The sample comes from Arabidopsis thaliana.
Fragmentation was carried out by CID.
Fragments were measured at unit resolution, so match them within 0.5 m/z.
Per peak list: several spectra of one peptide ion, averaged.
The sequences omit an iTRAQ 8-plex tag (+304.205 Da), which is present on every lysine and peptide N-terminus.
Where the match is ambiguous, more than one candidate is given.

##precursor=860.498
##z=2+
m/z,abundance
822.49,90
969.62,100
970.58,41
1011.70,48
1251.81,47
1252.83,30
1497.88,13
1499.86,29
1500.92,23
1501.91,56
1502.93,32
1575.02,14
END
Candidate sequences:
* FQELFAQTK: fairly high
Modified residues: only the fixed ones; Share of listed intensity explained: 62%; Backbone bonds with an ion: 3 of 8; Stretches of unproven order: F1-E3, A6-K9
Peak labels: 1011.70 is y(6); 822.49 is b(4); 969.62 is b(5); 1251.81 is b(8)-H2O or y(8)-NH3; 970.58 is b(5) 13C